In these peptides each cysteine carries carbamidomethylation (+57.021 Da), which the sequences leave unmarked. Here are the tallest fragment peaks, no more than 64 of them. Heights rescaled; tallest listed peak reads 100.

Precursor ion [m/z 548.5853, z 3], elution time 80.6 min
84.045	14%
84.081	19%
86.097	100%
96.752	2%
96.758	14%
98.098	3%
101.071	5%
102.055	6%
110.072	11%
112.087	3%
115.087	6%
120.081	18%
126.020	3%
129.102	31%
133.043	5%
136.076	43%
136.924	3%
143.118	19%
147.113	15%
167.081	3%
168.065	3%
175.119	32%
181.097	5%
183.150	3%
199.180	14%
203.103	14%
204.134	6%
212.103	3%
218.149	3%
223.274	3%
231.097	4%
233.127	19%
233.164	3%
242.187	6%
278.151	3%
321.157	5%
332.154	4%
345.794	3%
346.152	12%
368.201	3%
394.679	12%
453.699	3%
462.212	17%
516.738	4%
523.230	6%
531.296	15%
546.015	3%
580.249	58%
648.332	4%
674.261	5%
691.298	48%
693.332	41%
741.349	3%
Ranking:
1. YCRPNPYLGSTCR, 99%
Molecular formula: C69H106N22O21S2; Error: -0.2 ppm; Intensity explained: 53%; Bonds covered: 6 of 12; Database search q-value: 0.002; Protein: Prokineticin domain-containing protein (TRIADDRAFT_64037, B3S063); Position in protein: 81-93; Order not shown by the fragments: Y1-N5, S10-C12
Annotated peaks: 175.119 (y1), 523.230 (y4), 580.249 (y5), 693.332 (y6), 691.298 (b5), 346.152 (b5²⁺), 394.679 (b6²⁺), 212.103 (int PN), 368.201 (int RPN), 86.097 (immonium L/I), 112.087 (immonium R-NH3), 133.043 (immonium C(cam)), 136.076 (immonium Y)

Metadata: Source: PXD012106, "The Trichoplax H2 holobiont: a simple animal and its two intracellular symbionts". organism=Trichoplax sp. H2. Experimental condition: material: whole animals. The peptides result from digestion with trypsin. The instrument was Q Exactive, and the fragmentation method was HCD.